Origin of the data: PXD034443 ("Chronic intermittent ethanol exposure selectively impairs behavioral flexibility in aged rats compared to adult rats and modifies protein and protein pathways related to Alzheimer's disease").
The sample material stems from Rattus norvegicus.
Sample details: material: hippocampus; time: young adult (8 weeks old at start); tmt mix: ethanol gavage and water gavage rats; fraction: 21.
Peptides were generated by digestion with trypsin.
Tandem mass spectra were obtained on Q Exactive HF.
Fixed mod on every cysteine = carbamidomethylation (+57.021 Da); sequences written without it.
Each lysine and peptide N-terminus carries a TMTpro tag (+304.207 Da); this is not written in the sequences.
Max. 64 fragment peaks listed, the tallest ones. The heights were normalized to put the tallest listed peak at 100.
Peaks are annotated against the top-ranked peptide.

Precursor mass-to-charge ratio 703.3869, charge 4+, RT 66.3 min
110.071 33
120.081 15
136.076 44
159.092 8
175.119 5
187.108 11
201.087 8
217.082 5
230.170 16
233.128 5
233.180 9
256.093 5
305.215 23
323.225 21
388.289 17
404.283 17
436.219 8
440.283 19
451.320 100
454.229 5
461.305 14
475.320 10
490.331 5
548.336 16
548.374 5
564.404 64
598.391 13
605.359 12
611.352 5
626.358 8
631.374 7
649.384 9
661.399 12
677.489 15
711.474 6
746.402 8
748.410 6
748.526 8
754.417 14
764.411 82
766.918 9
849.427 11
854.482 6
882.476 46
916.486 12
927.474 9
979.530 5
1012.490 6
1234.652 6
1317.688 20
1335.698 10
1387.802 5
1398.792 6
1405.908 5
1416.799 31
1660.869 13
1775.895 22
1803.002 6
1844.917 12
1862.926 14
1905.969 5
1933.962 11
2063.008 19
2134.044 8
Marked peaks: 451.320 is y1 +K, 564.404 is y2 +L, 677.489 is y3 +L, 748.526 is y4 +A, 404.283 is b1 +V, 461.305 is b2 +G, 548.336 is b3 +S, 649.384 is b4 +T, 764.411 is b5 +D, 927.474 is b6 +Y, 1416.799 is b8 +GK, 1660.869 is b10 +DE, 1775.895 is b11 +D, 1862.926 is b12 +S, 1933.962 is b13 +A, 2063.008 is b14 +E, 2134.044 is b15 +A, 631.374 is b4-H2O, 746.402 is b5-H2O, 1398.792 is b8-H2O, 1844.917 is b12-H2O, 1905.969 is a13, 201.087 is int(AE), 217.082 is int(TD), 490.331 is int(GK), 605.359 is int(GKD), 136.076 is Y immonium, 305.215 is tag ion
Likeliest peptide: VGSTDYGKDEDSAEALLK
Match probability: 0.99
Precursor error: +0.6 ppm; Bonds covered: 15 of 17; Residues whose order the peaks leave open: G7-K8, D9-E10